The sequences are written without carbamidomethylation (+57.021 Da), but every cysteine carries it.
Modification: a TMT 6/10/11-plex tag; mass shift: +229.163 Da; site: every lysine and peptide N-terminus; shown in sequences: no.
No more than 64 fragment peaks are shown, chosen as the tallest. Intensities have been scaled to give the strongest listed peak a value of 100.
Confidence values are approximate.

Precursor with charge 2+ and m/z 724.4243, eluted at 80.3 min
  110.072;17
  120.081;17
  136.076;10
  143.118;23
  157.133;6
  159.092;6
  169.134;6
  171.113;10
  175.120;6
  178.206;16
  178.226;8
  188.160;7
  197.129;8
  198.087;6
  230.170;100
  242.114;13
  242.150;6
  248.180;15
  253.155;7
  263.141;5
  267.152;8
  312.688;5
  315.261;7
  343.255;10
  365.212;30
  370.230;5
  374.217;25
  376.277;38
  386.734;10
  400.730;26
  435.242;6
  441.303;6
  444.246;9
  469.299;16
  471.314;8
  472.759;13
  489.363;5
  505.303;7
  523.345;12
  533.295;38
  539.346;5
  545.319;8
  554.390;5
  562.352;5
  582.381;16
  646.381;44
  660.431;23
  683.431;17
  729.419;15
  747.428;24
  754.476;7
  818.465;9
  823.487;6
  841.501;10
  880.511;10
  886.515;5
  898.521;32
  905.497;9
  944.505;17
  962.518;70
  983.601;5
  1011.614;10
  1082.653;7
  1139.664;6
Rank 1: M[Oxidation]GVITASGLAGLL 99%
Calculated monoisotopic mass: 1446.8319 Da
Share of listed intensity explained: 47%
Bond coverage: 6 of 12
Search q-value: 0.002
Taxon: Mus musculus
Peptide ends: one end was not made by the enzyme
Order not shown by the fragments: M1-V3, L9-L13
Identified fragments: 230.170 (tag ion), 242.150 (GLA internal), 370.230 (b2-CH4SO), 469.299 (b3-CH4SO), 505.303 (a3), 533.295 (b3), 582.381 (b4-CH4SO), 646.381 (b4), 683.431 (b5-CH4SO), 729.419 (b5-H2O), 747.428 (b5), 818.465 (b6), 841.501 (b7-CH4SO), 898.521 (b8-CH4SO), 905.497 (b7), 944.505 (b8-H2O), 962.518 (b8), 1139.664 (b11-CH4SO)

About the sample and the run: Material from Mus musculus was analysed. Conditions of this sample: run type: fraction series; material: soleus muscle. The proteins were cleaved with trypsin. The instrument in this experiment was LTQ Orbitrap Elite; ions were fragmented by HCD.